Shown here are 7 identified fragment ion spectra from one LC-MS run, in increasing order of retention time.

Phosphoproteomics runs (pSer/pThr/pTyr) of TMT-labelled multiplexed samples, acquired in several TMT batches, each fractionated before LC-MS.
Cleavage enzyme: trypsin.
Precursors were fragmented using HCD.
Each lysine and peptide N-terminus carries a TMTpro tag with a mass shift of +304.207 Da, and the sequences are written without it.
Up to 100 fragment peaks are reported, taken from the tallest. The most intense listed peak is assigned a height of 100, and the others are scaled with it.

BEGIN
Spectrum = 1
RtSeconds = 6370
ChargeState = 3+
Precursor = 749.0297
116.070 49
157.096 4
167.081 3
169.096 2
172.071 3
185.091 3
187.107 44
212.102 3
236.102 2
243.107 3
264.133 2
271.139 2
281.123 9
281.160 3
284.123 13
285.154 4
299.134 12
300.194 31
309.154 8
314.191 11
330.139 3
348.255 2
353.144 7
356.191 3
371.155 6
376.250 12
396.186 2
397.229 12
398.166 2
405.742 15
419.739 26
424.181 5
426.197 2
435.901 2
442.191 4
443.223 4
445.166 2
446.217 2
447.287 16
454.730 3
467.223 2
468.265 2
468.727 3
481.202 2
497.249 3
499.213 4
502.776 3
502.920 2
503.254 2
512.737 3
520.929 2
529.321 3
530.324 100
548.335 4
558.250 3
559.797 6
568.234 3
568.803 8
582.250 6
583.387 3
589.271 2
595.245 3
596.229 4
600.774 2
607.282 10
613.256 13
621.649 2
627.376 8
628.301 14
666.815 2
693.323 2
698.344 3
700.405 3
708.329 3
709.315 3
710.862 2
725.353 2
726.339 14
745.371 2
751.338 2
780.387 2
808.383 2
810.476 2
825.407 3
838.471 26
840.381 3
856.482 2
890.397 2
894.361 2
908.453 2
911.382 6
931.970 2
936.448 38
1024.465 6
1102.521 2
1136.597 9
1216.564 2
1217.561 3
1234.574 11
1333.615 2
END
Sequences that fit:
- AAT(ph)PPNPSNPADSAGNLVAP: 0.90
Modified residues: phosphorylation on T3 | Cleavages seen: 8 of 19 | Observed mass: 2244.067 Da | Order not shown by the fragments: P5-N6, P7-N9, P10-V18
Ions assigned: {"y1": 116.070, "int. PS-CO": 157.096, "int. PS-H2O": 167.081, "y2-H2O": 169.096, "int. GN": 172.071, "int. PS": 185.091, "y2": 187.107, "int. PN": 212.102, "int. AGN": 243.107, "int. NPS-H2O": 281.123, "int. PAD": 284.123, "int. GNL": 285.154, "int. NPS": 299.134, "int. PPN": 309.154, "int. SAGN": 330.139, "a1": 348.255, "int. AGNL": 356.191, "int. PADS": 371.155, "b1": 376.250, "int. PNPS": 396.186, "int. NPAD": 398.166, "int. PADSA": 442.191, "b2": 447.287, "int. PSNPA": 467.223, "int. PADSAG": 499.213, "b3-H3PO4": 530.324, "int. PSNPAD": 582.250, "int. PPNPSN": 607.282, "b4-H3PO4": 627.376, "b3": 628.301, "b4": 725.353, "y9-H2O": 825.407, "b6-H3PO4": 838.471, "a6": 908.453, "b6": 936.448, "b8-H2O": 1102.521, "b9-H3PO4": 1136.597, "b9-H2O": 1216.564, "b9-H2O 13C": 1217.561, "b9": 1234.574}

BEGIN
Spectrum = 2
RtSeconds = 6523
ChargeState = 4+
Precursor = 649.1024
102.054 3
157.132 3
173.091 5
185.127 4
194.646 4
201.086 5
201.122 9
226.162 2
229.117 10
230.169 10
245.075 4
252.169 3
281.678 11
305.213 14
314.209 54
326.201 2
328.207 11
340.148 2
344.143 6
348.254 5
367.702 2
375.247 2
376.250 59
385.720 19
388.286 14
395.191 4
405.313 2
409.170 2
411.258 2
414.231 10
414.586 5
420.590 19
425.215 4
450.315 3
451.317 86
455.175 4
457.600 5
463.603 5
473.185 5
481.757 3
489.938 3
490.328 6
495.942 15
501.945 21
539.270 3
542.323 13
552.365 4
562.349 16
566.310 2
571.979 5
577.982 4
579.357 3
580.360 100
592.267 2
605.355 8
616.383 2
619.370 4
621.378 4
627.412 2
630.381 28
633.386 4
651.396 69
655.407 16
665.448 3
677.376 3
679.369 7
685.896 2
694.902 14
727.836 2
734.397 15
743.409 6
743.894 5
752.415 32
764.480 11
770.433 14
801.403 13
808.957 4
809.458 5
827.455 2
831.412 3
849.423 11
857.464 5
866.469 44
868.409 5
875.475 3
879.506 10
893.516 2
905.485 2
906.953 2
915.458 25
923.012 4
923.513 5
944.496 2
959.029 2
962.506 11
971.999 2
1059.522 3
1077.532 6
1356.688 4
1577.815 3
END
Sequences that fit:
- APS(ph)IDGKEDLDLAEK: 0.99
Modified residues: phosphorylation on S3 | Cleavages seen: 10 of 14 | Observed mass: 2592.380 Da | Order not shown by the fragments: P2-D5, G6-K7
Ions assigned: {"immonium E": 102.054, "int. LA-CO": 157.132, "int. AE-CO": 173.091, "int. LA": 185.127, "int. AE": 201.086, "int. ID-CO": 201.122, "y1²⁺": 226.162, "int. ID": 229.117, "int. ED": 245.075, "y2-H2O²⁺": 281.678, "whole tag": 305.213, "y3²⁺": 326.201, "int. DLD": 344.143, "a1": 348.254, "b1": 376.250, "y1": 451.317, "int. EDLD": 473.185, "int. GK": 490.328, "b3-H3PO4": 542.323, "y2-H2O": 562.349, "y2": 580.360, "int. DGK": 605.355, "int. GKE": 619.370, "b7-H3PO4²⁺": 630.381, "y3-H2O": 633.386, "y3": 651.396, "b4-H3PO4": 655.407, "int. KED": 677.376, "b7²⁺": 679.369, "b8-H3PO4²⁺": 694.902, "int. DGKE": 734.397, "b8²⁺": 743.894, "b9-H3PO4²⁺": 752.415, "y4": 764.480, "b5-H3PO4": 770.433, "b9²⁺": 801.403, "b10-H3PO4²⁺": 808.957, "b10-H3PO4²⁺ 13C": 809.458, "b6-H3PO4": 827.455, "b11-H3PO4²⁺": 866.469, "b5": 868.409, "y5": 879.506, "b11-NH3²⁺": 906.953, "b11²⁺": 915.458, "b12-H3PO4²⁺": 923.012, "b12-H3PO4²⁺ 13C": 923.513, "b12²⁺": 971.999}

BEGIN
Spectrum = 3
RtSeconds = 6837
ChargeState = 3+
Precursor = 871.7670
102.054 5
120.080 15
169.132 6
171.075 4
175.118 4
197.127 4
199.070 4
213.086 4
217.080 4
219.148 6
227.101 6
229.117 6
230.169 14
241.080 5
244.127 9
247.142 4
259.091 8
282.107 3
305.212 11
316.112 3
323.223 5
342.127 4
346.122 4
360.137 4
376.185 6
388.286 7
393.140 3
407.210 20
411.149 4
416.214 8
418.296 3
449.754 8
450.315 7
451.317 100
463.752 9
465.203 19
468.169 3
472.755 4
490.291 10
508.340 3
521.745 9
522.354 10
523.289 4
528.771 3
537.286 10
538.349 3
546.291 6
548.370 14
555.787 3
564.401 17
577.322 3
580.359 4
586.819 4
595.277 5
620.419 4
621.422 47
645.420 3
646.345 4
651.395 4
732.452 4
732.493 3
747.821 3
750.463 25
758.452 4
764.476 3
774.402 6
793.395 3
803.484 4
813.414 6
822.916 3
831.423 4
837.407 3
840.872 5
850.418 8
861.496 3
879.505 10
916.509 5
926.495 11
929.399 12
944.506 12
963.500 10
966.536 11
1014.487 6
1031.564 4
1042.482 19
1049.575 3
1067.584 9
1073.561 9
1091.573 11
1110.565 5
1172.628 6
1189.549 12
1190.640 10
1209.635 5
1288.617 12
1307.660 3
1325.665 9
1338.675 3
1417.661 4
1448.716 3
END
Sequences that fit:
- GQSS(ph)QGLFVEETSEEGLK: 0.95
Modified residues: phosphorylation on S4 | Cleavages seen: 14 of 17 | Observed mass: 2612.279 Da | Order not shown by the fragments: G1-Q2, S4-G6
Ions assigned: {"immonium E": 102.054, "immonium F": 120.080, "int. SE-H2O": 199.070, "int. SE": 217.080, "int. FV-CO": 219.148, "int. VE": 229.117, "int. EE-H2O": 241.080, "int. FV": 247.142, "int. EE": 259.091, "whole tag": 305.212, "int. EEG": 316.112, "int. EET-H2O": 342.127, "int. SEE": 346.122, "int. EET": 360.137, "int. FVE": 376.185, "y1": 451.317, "b2": 490.291, "y2": 564.401, "b3": 577.322, "y3": 621.422, "b4-H3PO4": 646.345, "y4-H2O": 732.452, "y4": 750.463, "b5-H3PO4": 774.402, "b6-H3PO4": 831.423, "y5-H2O": 861.496, "y5": 879.505, "b6": 929.399, "b7-H3PO4": 944.506, "y6": 966.536, "a7": 1014.487, "b7": 1042.482, "y7-H2O": 1049.575, "y7": 1067.584, "b8-H3PO4": 1091.573, "b8": 1189.549, "b9-H3PO4": 1190.640, "b9": 1288.617, "y9-H2O": 1307.660, "y9": 1325.665, "b10": 1417.661, "b11-H3PO4": 1448.716}

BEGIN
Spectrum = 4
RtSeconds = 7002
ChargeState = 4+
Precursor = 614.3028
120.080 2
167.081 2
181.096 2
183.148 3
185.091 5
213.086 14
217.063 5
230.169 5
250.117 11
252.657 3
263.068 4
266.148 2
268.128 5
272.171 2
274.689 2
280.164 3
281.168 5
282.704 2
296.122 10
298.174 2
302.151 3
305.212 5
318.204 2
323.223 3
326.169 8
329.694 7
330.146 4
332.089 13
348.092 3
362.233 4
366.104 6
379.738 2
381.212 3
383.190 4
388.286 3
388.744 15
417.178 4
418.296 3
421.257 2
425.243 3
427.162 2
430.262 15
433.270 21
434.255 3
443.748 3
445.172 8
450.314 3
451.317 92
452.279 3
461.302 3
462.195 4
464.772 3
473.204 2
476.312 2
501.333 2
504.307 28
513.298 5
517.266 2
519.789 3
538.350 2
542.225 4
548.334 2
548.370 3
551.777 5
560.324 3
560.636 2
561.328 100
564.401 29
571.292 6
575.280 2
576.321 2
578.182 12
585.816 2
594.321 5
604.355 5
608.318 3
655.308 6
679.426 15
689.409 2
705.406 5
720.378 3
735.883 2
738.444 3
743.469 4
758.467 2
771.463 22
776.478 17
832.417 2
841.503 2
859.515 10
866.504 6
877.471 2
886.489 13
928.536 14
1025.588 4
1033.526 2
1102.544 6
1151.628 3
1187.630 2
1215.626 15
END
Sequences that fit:
- GAAGPLDM(ox)S(ph)LPST(ph)PDIK: 0.95
Modified residues: oxidation on M8, phosphorylation on S9 and phosphorylation on T13 | Cleavages seen: 12 of 16 | Observed mass: 2453.182 Da | Order not shown by the fragments: P5-L6, S9-L10, P11-T13
Ions assigned: {"int. PS-H2O": 167.081, "int. PS": 185.091, "int. PD": 213.086, "int. DM(ox)": 263.068, "int. LPS-H2O": 280.164, "y2²⁺": 282.704, "int. LPS": 298.174, "whole tag": 305.212, "int. PLD": 326.169, "int. PST(ph)-H2O": 348.092, "b1": 362.233, "int. PST(ph)": 366.104, "y4-H2O²⁺": 379.738, "int. GPLD": 383.190, "y4²⁺": 388.744, "y5-H3PO4²⁺": 430.262, "b2": 433.270, "y1": 451.317, "int. PLDM(ox)": 473.204, "a3": 476.312, "b3": 504.307, "b4": 561.328, "y2": 564.401, "y7²⁺": 571.292, "int. PST(ph)PD": 578.182, "y3": 679.426, "a6": 743.469, "y4-H2O": 758.467, "b6": 771.463, "y4": 776.478, "y5-H3PO4": 859.515, "b7": 886.489, "b8": 1033.526, "b9-H3PO4": 1102.544, "b10-H3PO4": 1215.626}

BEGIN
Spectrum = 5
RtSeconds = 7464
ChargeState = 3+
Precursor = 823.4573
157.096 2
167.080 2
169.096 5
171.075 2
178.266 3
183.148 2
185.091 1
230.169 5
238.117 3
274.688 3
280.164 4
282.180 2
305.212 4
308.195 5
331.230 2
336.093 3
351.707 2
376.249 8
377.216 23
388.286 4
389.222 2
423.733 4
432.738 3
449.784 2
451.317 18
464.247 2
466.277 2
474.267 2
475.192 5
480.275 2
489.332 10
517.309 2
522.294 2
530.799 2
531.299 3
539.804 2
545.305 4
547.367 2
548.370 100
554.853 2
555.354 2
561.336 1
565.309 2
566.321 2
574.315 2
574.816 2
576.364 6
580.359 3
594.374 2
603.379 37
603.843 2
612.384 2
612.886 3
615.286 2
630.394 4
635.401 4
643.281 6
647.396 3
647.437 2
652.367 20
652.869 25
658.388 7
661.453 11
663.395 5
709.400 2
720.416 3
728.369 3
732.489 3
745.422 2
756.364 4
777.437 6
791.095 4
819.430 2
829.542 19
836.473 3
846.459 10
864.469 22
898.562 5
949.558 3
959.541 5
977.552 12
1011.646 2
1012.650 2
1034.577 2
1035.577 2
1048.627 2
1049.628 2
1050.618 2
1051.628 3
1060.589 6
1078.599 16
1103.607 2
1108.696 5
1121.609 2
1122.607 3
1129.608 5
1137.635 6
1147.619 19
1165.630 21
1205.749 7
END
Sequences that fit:
- ALSSGGSITSPPLS(ph)PALPK: 0.99
Modified residues: phosphorylation on S14 | Cleavages seen: 16 of 18 | Observed mass: 2467.350 Da | Order not shown by the fragments: P12-S14
Ions assigned: {"int. SP-CO": 157.096, "int. SP-H2O": 167.080, "int. PA": 169.096, "int. SP": 185.091, "y2²⁺": 274.688, "int. PAL": 282.180, "whole tag": 305.212, "int. PPL": 308.195, "y3²⁺": 331.230, "int. S(ph)PA": 336.093, "b1": 376.249, "y6-H3PO4²⁺": 449.784, "y1": 451.317, "int. PPLS(ph)": 475.192, "b2": 489.332, "y2": 548.370, "y8-H3PO4²⁺": 554.853, "y8-H3PO4²⁺ 13C": 555.354, "b3": 576.364, "y9-H3PO4²⁺": 603.379, "y8²⁺": 603.843, "a4": 635.401, "int. PPLS(ph)PA": 643.281, "y9²⁺": 652.367, "y9²⁺ 13C": 652.869, "y3": 661.453, "b4": 663.395, "b5": 720.416, "y4": 732.489, "b6": 777.437, "y5": 829.542, "a7": 836.473, "y13²⁺": 846.459, "b7": 864.469, "y6-H3PO4": 898.562, "a8": 949.558, "b8-H2O": 959.541, "b8": 977.552, "y7-H3PO4": 1011.646, "y7-H3PO4 13C": 1012.650, "b9-H2O": 1060.589, "b9": 1078.599, "y8-H3PO4": 1108.696, "a10": 1137.635, "b10-H2O": 1147.619, "b10": 1165.630, "y9-H3PO4": 1205.749}

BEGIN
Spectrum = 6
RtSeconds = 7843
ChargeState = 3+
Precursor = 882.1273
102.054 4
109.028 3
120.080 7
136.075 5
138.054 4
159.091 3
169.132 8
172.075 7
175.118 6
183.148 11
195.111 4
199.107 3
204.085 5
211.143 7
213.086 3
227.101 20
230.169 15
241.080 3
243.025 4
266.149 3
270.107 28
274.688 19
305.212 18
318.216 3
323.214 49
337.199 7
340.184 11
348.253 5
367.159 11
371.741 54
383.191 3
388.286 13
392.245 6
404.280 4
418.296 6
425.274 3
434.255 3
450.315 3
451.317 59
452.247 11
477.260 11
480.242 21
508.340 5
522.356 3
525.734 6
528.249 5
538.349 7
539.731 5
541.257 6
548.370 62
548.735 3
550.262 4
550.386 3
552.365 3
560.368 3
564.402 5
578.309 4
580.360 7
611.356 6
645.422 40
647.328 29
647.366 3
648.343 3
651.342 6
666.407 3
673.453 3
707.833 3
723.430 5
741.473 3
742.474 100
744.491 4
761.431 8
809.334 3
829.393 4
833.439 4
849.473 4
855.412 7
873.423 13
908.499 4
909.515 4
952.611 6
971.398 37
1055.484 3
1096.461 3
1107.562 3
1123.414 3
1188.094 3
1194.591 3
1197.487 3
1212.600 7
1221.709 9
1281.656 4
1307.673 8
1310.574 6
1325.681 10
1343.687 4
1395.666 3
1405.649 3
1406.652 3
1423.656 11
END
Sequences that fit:
- GDTS(ph)PEPELLPGDPLPPPK: 0.99
Modified residues: phosphorylation on S4 | Cleavages seen: 11 of 18 | Observed mass: 2643.360 Da | Order not shown by the fragments: G1-D2, S4-E6, P7-E8, P11-D13, P14-L15
Ions assigned: {"immonium E": 102.054, "int. LP-CO": 183.148, "int. PP": 195.111, "int. PE-CO": 199.107, "int. LP": 211.143, "int. DP": 213.086, "int. PE": 227.101, "int. PGD": 270.107, "y2²⁺": 274.688, "whole tag": 305.212, "y3²⁺": 323.214, "int. PEL": 340.184, "int. PGDP": 367.159, "y4²⁺": 371.741, "int. LPGD": 383.191, "y1": 451.317, "b2": 477.260, "int. PGDPL": 480.242, "y2": 548.370, "b3": 578.309, "y9²⁺": 611.356, "y3": 645.422, "b4-H3PO4": 647.328, "y4": 742.474, "precursor-H3PO4³⁺": 849.473, "b6-H3PO4": 873.423, "y6": 952.611, "b6": 971.398, "b8": 1197.487, "b9-H3PO4": 1212.600, "y9": 1221.709, "b9": 1310.574, "b10-H3PO4": 1325.681, "a10": 1395.666, "b10-H2O": 1405.649, "b10-H2O 13C": 1406.652, "b10": 1423.656}

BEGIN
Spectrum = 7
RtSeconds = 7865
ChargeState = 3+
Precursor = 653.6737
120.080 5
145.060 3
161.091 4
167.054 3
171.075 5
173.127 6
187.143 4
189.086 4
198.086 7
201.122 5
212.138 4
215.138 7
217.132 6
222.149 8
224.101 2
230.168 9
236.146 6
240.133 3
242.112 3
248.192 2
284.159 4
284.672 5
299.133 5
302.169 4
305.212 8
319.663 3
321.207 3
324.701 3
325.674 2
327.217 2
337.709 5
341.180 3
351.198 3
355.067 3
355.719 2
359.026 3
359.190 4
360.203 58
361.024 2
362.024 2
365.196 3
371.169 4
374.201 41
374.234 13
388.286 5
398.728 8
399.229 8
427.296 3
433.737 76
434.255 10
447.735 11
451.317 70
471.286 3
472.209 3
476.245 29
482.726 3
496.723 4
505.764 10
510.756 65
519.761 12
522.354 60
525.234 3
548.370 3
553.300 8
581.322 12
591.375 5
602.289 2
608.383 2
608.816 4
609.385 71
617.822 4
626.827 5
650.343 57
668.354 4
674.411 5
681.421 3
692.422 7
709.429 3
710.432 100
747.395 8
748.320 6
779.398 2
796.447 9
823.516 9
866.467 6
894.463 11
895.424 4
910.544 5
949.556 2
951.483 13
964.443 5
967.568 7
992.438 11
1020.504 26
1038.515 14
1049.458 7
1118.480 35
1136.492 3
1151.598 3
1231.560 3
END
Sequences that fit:
- EFS(ph)PFGSITSAK: 0.99
Modified residues: phosphorylation on S3 | Cleavages seen: 10 of 11 | Observed mass: 1957.999 Da | Order not shown by the fragments: P4-F5
Ions assigned: {"immonium F": 120.080, "int. GS": 145.060, "int. TS-CO": 161.091, "int. TS-H2O": 171.075, "int. SI-CO": 173.127, "int. IT-CO": 187.143, "int. TS": 189.086, "int. SI": 201.122, "int. IT": 215.138, "int. SIT-H2O": 284.159, "int. SIT": 302.169, "whole tag": 305.212, "y4²⁺": 355.719, "int. GSIT": 359.190, "b1": 434.255, "y1": 451.317, "y2": 522.354, "b2": 581.322, "y3-H2O": 591.375, "y3": 609.385, "b3-H3PO4": 650.343, "y4-H2O": 692.422, "y4": 710.432, "b4-H3PO4": 747.395, "b3": 748.320, "y5": 823.516, "b5-H3PO4": 894.463, "y6": 910.544, "y7-H2O": 949.556, "b6-H3PO4": 951.483, "a5": 964.443, "y7": 967.568, "b5": 992.438, "b7-H3PO4": 1038.515, "b6": 1049.458, "b7-H2O": 1118.480, "b7": 1136.492, "b8-H3PO4": 1151.598, "b8-H2O": 1231.560}